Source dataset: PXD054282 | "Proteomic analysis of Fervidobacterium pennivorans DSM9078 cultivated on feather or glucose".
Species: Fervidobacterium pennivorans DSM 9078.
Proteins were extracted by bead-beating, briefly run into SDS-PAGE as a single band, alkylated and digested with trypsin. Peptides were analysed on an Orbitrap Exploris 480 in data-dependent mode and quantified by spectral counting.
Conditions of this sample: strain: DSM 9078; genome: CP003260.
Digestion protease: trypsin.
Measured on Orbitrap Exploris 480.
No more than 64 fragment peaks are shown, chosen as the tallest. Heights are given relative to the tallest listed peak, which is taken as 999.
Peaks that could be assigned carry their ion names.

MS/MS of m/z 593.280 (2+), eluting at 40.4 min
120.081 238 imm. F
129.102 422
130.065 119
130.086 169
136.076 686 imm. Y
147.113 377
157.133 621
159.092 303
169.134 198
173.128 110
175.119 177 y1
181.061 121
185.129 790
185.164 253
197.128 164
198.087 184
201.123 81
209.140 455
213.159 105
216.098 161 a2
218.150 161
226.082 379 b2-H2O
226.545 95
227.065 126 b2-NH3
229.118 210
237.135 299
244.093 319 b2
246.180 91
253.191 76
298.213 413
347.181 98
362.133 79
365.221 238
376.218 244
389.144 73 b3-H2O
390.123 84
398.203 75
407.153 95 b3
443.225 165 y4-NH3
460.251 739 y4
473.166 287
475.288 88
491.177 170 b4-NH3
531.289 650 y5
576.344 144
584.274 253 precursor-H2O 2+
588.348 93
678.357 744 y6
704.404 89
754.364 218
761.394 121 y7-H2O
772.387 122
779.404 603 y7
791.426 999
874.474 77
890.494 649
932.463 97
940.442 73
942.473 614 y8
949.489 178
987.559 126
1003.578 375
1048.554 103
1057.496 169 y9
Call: QDYTFAPTSR
Est. probability: 99%
Mods: none; Formula: C52H76N14O18; Calculated mass: 1184.5462 Da; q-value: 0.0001; Source protein: Zn-dependent protease-like protein (Ferpe_1909, H9UEL5); Position in protein: 338-347; Protein's organism: Fervidobacterium pennivorans; Neutral mass: 1184.545 Da